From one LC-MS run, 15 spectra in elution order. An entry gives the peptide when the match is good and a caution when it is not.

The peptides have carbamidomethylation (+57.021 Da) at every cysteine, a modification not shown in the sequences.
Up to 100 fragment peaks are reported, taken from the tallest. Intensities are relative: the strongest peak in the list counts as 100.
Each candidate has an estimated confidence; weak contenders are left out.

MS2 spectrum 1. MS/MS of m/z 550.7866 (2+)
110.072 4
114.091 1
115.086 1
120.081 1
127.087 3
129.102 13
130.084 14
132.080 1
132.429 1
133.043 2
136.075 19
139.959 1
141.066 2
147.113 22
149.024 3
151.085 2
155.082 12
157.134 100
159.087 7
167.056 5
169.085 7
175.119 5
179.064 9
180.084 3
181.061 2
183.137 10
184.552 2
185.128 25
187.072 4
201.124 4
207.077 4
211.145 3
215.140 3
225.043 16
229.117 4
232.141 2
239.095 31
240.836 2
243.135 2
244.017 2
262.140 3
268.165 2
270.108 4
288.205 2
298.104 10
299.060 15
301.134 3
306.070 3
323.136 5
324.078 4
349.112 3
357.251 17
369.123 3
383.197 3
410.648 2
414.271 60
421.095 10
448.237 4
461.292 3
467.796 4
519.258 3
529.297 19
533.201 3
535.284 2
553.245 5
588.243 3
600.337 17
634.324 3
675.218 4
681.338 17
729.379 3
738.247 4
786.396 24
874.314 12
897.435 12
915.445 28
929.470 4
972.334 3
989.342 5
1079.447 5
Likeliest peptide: AIEGEADGPIK picked at isotope +1
Posterior probability: 99%
Peak assignments: int. GP-CO (127.087) | y1-H2O (129.102) | y1-NH3 (130.084) | y1 (147.113) | int. GP (155.082) | a2 (157.134) | b2 (185.128) | int. EG (187.072) | int. PI (211.145) | int. IE-CO (215.140) | int. IE (243.135) | int. GPI (268.165) | int. DGP (270.108) | y3 (357.251) | y4 (414.271) | y5 (529.297) | y6 (600.337) | y7 (729.379) | y8 (786.396) | y9-H2O (897.435) | y9 (915.445)

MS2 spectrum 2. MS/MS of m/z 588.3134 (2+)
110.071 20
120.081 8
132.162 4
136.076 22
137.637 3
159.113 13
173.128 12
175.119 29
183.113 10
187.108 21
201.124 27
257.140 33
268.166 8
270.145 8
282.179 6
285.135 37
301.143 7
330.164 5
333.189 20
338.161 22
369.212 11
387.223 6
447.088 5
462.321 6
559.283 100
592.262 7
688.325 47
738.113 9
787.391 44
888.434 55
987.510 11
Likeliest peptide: VSVTVEPESAR picked at isotope +2
Posterior probability: 99%
Peak assignments: a2 (159.113) | int. VT-CO (173.128) | y1 (175.119) | int. VT-H2O (183.113) | b2 (187.108) | int. VT (201.124) | b3-H2O (268.166) | int. TVE (330.164) | y3 (333.189) | b4-H2O (369.212) | b4 (387.223) | y5 (559.283) | y6 (688.325) | y7 (787.391) | y8 (888.434) | y9 (987.510)

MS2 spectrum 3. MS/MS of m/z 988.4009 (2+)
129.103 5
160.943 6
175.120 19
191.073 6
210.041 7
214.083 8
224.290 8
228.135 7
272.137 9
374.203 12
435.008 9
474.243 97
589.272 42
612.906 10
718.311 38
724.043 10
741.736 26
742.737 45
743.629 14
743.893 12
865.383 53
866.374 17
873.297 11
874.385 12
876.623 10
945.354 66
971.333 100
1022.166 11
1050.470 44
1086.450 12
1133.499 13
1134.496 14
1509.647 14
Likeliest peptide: SSGGLDCTM[Oxidation]GQFEDGQNR picked at isotope +1
Posterior probability: 90%
Peak assignments: y1 (175.120) | b3-H2O (214.083) | int. GGL (228.135) | y2-NH3 (272.137) | y4 (474.243) | y5 (589.272) | y6 (718.311) | y7 (865.383) | y9 (1050.470) | y10-CH4SO (1133.499) | y10-CH4SO 13C (1134.496)

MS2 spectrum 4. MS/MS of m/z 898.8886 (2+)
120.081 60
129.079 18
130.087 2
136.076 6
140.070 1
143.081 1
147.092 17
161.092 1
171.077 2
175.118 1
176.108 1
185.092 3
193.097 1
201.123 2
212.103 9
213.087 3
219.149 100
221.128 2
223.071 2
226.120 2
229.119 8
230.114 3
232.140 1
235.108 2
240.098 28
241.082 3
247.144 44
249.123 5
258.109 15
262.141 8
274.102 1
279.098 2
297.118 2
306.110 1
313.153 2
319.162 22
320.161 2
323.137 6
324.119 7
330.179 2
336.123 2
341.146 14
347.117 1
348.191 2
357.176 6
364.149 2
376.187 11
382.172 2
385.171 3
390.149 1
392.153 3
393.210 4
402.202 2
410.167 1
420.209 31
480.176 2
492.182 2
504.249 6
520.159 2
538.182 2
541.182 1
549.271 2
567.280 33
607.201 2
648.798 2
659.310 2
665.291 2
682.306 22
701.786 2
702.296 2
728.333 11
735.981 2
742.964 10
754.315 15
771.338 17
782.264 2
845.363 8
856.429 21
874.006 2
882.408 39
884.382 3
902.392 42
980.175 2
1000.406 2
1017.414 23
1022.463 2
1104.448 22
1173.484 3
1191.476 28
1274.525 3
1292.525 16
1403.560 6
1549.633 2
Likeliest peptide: FVEQTSSN[Deamidated]GYDFTGDK picked at isotope +1
Posterior probability: 90%
Peak assignments: imm. F (120.081) | y1-NH3 (130.087) | imm. Y (136.076) | int. VE-CO (201.123) | int. QT-H2O (212.103) | a2 (219.149) | int. FT-CO (221.128) | int. VE (229.119) | int. QT (230.114) | int. EQ-H2O (240.098) | b2 (247.144) | int. FT (249.123) | int. EQ (258.109) | y2 (262.141) | int. TGD (274.102) | int. YD (279.098) | y3 (319.162) | int. SSN[Deamidated]G (347.117) | a3 (348.191) | int. VEQ (357.176) | int. DFT (364.149) | b3 (376.187) | y4-H2O (402.202) | y4 (420.209) | b4 (504.249) | y5-H2O (549.271) | y5 (567.280) | y6 (682.306) | y13-H2O++ (701.786) | y7 (845.363) | y8-H2O (884.382) | y8 (902.392) | y9 (1017.414) | y10 (1104.448) | y11-H2O (1173.484) | y11 (1191.476) | y12-H2O (1274.525) | y12 (1292.525) | y13-NH3 (1403.560) | y14 (1549.633)

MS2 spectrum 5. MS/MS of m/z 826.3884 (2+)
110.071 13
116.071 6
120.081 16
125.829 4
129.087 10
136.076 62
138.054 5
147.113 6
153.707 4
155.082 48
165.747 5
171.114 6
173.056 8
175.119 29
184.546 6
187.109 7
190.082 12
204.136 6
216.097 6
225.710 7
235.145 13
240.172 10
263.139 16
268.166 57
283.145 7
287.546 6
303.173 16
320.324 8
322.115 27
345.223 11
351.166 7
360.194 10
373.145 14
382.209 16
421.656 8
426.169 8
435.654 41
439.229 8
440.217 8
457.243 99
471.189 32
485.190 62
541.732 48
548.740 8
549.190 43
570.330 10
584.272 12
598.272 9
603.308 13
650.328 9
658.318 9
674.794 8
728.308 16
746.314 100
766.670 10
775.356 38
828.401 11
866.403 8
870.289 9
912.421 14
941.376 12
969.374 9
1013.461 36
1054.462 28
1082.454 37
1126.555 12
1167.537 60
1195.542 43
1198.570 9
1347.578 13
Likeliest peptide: VYFDITHGDEELGR picked at isotope +1
Posterior probability: 90%
Peak assignments: imm. H (110.071) | imm. F (120.081) | imm. Y (136.076) | y1 (175.119) | a2 (235.145) | b2 (263.139) | y3 (345.223) | a3 (382.209) | int. YFD (426.169) | y4-NH3 (457.243) | y5 (603.308) | y7 (775.356) | y8 (912.421) | y9 (1013.461) | y10 (1126.555)

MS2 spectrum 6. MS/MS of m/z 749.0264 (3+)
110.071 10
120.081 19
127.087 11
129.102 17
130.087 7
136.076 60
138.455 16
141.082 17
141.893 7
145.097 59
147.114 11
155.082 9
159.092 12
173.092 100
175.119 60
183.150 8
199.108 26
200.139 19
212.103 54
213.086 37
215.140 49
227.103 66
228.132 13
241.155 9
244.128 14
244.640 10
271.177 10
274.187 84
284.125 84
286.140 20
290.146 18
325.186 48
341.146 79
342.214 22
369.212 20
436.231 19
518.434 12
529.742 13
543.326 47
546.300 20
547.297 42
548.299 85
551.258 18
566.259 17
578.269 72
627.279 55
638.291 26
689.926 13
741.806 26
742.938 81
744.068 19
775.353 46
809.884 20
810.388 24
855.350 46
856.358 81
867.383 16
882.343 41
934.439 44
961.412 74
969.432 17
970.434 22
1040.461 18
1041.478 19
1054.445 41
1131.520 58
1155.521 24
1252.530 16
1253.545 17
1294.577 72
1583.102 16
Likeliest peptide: TALPENPNLYGLGEHSDNFR picked at isotope +1
Posterior probability: 85%
Also possible: TALPEN[Deamidated]PNLYGLGEHSDNFR (confidence 10%)
Peak assignments for the leading candidate: imm. H (110.071) | imm. F (120.081) | imm. Y (136.076) | a2 (145.097) | b2-H2O (155.082) | b2 (173.092) | y1 (175.119) | int. GLG (228.132) | int. PNL (325.186) | int. PEN (341.146) | y3 (436.231) | y4 (551.258) | y10++ (566.259) | y5 (638.291) | y6 (775.353) | y14++ (809.884) | y14++ 13C (810.388) | y8 (961.412) | y10 (1131.520) | y11 (1294.577)

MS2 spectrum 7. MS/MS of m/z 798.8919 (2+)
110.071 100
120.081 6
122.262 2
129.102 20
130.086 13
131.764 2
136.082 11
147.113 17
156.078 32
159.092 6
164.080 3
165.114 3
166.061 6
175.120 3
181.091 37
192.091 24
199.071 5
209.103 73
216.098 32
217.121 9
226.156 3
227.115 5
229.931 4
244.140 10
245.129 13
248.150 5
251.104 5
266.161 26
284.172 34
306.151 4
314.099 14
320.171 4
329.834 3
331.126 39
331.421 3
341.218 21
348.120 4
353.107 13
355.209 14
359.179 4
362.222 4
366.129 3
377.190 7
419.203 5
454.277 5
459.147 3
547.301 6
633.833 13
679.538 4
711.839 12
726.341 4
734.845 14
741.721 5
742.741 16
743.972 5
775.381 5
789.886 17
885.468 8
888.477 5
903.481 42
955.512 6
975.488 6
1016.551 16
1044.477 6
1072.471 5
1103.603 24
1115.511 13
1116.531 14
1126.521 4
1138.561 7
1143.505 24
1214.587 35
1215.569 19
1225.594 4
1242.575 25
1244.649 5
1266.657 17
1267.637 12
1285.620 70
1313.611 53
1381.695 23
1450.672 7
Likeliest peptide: no confident match

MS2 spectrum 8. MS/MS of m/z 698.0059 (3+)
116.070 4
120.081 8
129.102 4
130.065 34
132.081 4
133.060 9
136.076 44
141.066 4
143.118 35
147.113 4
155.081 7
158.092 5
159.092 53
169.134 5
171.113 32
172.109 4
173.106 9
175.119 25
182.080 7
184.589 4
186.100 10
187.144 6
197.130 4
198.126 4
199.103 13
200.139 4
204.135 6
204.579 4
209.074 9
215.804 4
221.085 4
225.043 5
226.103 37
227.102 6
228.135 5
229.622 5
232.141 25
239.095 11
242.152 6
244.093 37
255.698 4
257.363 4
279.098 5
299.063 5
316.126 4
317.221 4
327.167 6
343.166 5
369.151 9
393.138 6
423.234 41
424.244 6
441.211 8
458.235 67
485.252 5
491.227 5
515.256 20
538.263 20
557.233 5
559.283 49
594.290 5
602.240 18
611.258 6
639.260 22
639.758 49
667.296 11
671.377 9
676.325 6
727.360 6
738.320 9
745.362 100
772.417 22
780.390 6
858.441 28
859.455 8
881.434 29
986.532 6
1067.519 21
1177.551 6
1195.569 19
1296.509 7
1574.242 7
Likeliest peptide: AVYDNLAN[Deamidated]EDKLWTPEGR
Posterior probability: 60%
Also possible: AVYDNLANEDKLWTPEGR picked at isotope +1 (confidence 15%); AVYDN[Deamidated]LANEDKLWTPEGR (confidence 10%)
Peak assignments for the leading candidate: imm. Y (136.076) | a2 (143.118) | y1-NH3 (158.092) | imm. W (159.092) | b2 (171.113) | y1 (175.119) | int. NL-CO (200.139) | int. PE (227.102) | int. NL (228.135) | y4++ (229.622) | y2 (232.141) | int. YD (279.098) | int. YDN (393.138) | y4-NH3 (441.211) | y4 (458.235) | y5 (559.283) | b6 (676.325) | y6 (745.362) | y7 (858.441) | y8 (986.532)

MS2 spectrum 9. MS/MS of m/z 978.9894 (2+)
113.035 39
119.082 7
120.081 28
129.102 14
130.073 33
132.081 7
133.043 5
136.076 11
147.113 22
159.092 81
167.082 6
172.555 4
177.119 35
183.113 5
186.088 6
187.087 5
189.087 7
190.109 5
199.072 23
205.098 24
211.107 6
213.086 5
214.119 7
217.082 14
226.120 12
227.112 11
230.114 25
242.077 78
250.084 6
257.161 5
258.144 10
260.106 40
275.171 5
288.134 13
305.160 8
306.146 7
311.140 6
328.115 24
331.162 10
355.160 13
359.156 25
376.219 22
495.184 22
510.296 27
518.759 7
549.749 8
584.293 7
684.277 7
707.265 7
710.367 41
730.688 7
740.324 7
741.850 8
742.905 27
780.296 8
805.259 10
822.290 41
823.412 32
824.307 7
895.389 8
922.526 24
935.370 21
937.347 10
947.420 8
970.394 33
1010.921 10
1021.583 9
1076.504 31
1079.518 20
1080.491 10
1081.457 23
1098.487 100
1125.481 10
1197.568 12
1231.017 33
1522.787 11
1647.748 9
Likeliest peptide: GFTQGGSNADVVIAESYLK picked at isotope +1
Posterior probability: 90%
Peak assignments: imm. F (120.081) | y1-H2O (129.102) | imm. Y (136.076) | y1 (147.113) | b2-H2O (187.087) | b2 (205.098) | b3-H2O (288.134) | b3 (306.146) | y4 (510.296) | y6 (710.367) | y8 (922.526) | b10 (935.370) | y9 (1021.583) | y15 (1522.787)

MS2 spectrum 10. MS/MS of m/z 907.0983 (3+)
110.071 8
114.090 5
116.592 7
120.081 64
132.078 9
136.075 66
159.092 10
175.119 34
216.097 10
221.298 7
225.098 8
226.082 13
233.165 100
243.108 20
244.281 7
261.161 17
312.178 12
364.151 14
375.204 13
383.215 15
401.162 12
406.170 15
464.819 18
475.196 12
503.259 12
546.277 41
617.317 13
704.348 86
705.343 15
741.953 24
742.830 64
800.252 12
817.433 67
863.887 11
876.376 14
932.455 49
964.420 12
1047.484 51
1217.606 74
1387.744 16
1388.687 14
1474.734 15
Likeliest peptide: FINQYEAYSQSGLGIDDISAYAHR picked at isotope +1
Posterior probability: 99%
Peak assignments: imm. H (110.071) | imm. F (120.081) | imm. Y (136.075) | y1 (175.119) | int. SQ (216.097) | a2 (233.165) | int. NQ (243.108) | b2 (261.161) | y2 (312.178) | int. YEA (364.151) | b3 (375.204) | y3 (383.215) | int. NQY (406.170) | b4 (503.259) | y4 (546.277) | y5 (617.317) | y6 (704.348) | y7 (817.433) | y8 (932.455) | y9 (1047.484) | y11 (1217.606) | y14 (1474.734)

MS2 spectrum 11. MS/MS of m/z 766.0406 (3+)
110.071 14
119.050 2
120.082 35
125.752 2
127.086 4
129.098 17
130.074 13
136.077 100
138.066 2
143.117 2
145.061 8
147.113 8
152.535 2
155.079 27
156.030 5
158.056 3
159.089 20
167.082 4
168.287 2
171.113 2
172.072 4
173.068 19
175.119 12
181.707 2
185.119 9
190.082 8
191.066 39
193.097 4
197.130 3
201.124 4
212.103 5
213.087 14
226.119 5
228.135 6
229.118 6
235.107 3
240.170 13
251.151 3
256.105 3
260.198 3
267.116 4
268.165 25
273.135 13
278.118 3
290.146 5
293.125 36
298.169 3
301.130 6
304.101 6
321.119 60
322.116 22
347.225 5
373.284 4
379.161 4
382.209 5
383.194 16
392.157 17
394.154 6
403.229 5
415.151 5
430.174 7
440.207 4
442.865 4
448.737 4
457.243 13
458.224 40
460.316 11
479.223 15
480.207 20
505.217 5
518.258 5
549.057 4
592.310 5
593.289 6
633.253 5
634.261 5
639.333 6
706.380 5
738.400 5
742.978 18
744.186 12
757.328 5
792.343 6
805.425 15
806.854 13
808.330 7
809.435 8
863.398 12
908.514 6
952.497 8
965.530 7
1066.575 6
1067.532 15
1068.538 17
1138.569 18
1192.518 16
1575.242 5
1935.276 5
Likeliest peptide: NWEGFSPDPSLTGVAVYETVK
Posterior probability: 98%
Peak assignments: imm. F (120.082) | imm. Y (136.077) | y1 (147.113) | imm. W (159.089) | int. GVA (228.135) | a2 (273.135) | b2 (301.130) | y3 (347.225) | b3 (430.174) | b5 (634.261) | y5 (639.333) | y6 (738.400) | y7 (809.435) | y8 (908.514) | y9 (965.530) | y10 (1066.575)

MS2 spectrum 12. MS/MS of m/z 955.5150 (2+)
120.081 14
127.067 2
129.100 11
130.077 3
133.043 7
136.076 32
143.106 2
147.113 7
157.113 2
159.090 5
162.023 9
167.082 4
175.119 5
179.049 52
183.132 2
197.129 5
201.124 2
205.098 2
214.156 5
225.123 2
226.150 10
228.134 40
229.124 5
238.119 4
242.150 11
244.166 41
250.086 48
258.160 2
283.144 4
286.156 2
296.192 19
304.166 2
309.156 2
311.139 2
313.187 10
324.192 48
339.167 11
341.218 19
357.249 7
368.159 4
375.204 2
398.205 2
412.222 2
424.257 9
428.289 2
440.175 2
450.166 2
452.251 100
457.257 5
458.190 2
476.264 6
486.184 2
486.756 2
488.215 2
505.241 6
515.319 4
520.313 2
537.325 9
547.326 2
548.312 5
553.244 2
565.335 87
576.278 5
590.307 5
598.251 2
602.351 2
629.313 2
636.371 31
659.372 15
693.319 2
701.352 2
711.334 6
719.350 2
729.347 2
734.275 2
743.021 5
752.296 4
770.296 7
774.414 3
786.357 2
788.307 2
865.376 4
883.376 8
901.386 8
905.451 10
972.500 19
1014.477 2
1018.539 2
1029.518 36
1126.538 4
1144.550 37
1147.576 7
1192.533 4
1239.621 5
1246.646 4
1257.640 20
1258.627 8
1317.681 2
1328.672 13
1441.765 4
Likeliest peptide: QLVQLALN[Deamidated]GPTDGSSALPK
Posterior probability: 99%
Peak assignments: y1 (147.113) | a2 (214.156) | b2-NH3 (225.123) | int. VQ (228.134) | b2 (242.150) | y2 (244.166) | int. QLA (313.187) | b3-NH3 (324.192) | b3 (341.218) | y3 (357.249) | y4 (428.289) | b4-NH3 (452.251) | int. PTDGS (458.190) | y10++ (486.756) | y5 (515.319) | b5-NH3 (565.335) | y6 (602.351) | y13++ (629.313) | b6-NH3 (636.371) | y7 (659.372) | y10 (972.500) | y11 (1029.518) | y12-H2O (1126.538) | y12 (1144.550) | y13-H2O (1239.621) | y13 (1257.640) | y14 (1328.672) | y15 (1441.765)

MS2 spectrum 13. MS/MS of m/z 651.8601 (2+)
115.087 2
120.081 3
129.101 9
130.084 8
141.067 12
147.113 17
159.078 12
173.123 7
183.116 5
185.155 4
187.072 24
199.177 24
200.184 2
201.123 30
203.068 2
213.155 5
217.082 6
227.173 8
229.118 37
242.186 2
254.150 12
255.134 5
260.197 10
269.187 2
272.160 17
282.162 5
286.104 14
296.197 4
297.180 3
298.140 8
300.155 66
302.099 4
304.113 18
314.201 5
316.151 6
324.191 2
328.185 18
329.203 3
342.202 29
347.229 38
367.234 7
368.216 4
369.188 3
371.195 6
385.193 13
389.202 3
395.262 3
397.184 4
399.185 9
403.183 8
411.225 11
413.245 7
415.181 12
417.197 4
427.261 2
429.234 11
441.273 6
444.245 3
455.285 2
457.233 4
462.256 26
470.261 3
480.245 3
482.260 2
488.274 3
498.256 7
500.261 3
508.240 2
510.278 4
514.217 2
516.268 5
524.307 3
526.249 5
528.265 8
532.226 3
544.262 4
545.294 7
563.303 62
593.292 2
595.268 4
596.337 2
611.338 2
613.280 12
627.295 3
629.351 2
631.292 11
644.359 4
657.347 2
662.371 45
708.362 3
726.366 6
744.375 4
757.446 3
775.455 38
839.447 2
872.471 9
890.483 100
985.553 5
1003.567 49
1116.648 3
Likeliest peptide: ADIIDLVTDSIK
Posterior probability: 99%
Peak assignments: y1-H2O (129.101) | y1 (147.113) | a2 (159.078) | b2 (187.072) | int. VT (201.123) | int. DS (203.068) | int. TD (217.082) | int. DI (229.118) | y2-H2O (242.186) | y2 (260.197) | a3 (272.160) | int. TDS-H2O (286.104) | int. VTD-H2O (298.140) | b3 (300.155) | int. TDS (304.113) | int. VTD (316.151) | int. DLV (328.185) | int. DII (342.202) | y3 (347.229) | int. VTDS (403.183) | int. TDSI (417.197) | int. DLVT (429.234) | int. IDLV (441.273) | y4-H2O (444.245) | int. IIDL (455.285) | int. DIID (457.233) | y4 (462.256) | b5 (528.265) | y5-H2O (545.294) | y5 (563.303) | y6-H2O (644.359) | y6 (662.371) | y7-H2O (757.446) | y7 (775.455) | y8-H2O (872.471) | y8 (890.483) | y9-H2O (985.553) | y9 (1003.567) | y10 (1116.648)

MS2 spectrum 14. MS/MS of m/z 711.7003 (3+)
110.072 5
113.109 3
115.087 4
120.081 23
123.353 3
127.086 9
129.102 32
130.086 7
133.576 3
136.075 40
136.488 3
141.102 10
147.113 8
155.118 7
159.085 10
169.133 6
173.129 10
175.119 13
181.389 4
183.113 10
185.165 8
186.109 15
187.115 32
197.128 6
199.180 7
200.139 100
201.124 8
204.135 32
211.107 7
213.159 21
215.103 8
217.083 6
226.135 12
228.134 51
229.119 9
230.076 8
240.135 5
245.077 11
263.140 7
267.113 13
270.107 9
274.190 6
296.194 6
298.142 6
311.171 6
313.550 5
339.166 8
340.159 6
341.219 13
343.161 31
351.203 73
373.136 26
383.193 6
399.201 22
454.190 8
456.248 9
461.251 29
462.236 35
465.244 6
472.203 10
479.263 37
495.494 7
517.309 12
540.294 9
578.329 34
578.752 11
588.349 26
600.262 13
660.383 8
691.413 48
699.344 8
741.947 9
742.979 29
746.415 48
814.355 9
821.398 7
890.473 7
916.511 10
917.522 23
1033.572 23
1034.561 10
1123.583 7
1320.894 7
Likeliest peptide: NIDEQVDATLDNLLVQFGK picked at isotope +1
Posterior probability: 99%
Peak assignments: imm. F (120.081) | y1-H2O (129.102) | y1-NH3 (130.086) | y1 (147.113) | int. LV-CO (185.165) | a2 (200.139) | int. ID-CO (201.124) | y2 (204.135) | b2-NH3 (211.107) | int. LV (213.159) | int. VD (215.103) | int. DE-CO (217.083) | b2 (228.134) | int. ID (229.119) | int. DN (230.076) | y4++ (240.135) | int. DE (245.077) | int. NLL (341.219) | b3 (343.161) | y3 (351.203) | int. DEQ (373.136) | b4-H2O (454.190) | int. LDNL (456.248) | y4-H2O (461.251) | y4-NH3 (462.236) | b4 (472.203) | y4 (479.263) | y5 (578.329) | b5 (600.262) | y6 (691.413) | b7 (814.355) | y9 (1033.572)

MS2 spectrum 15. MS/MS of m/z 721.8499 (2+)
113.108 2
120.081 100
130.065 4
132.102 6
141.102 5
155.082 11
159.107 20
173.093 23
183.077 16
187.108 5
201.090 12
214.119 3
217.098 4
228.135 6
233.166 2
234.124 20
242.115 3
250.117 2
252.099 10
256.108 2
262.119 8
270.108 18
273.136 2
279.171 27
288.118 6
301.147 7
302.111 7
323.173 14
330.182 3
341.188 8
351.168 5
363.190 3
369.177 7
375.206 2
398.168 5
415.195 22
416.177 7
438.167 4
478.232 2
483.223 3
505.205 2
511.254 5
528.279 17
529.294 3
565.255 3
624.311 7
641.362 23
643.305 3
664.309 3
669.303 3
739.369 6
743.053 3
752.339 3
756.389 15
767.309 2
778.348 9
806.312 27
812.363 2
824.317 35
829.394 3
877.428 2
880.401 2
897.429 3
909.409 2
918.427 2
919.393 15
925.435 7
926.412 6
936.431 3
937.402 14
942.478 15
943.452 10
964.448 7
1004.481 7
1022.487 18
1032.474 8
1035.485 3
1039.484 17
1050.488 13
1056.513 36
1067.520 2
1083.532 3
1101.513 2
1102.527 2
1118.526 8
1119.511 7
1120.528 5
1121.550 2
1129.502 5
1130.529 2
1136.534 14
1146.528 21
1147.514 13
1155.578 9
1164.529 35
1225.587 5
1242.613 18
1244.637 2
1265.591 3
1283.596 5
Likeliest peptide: EASVNWDILNFL and a sodium ion in place of a proton (+21.982 Da), position not fixed by the fragments
Posterior probability: 90%
Peak assignments: imm. F (120.081) | y1 (132.102) | a2 (173.093) | b2-H2O (183.077) | int. SV (187.108) | b2 (201.090) | int. VN (214.119) | int. LN (228.135) | int. NF-CO (234.124) | int. NF (262.119) | b3-H2O (270.108) | y2 (279.171) | b3 (288.118) | b4-H2O (369.177) | y3-H2O (375.206) | b5-H2O (483.223) | b6-H2O (669.303) | y6-NH3 (739.369) | y6 (756.389) | b7-H2O (806.312) | b7 (824.317) | a8 (909.409) | b8-H2O (919.393) | y7-NH3 (925.435) | b8 (937.402) | y7 (942.478) | a9 (1022.487) | b9-H2O (1032.474) | y8-NH3 (1039.484) | b9 (1050.488) | y8 (1056.513) | a10 (1136.534) | b10-H2O (1146.528) | b10-NH3 (1147.514) | y9 (1155.578) | b10 (1164.529) | y10-NH3 (1225.587) | y10 (1242.613)

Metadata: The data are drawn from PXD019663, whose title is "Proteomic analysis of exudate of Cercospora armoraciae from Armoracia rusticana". The material is from Cercospora armoraciae. Sample conditions: material: hyphal exudate droplets; medium: potato dextrose agar; time: 20 days growth. Protease: trypsin. Which instrument? Orbitrap Fusion Lumos.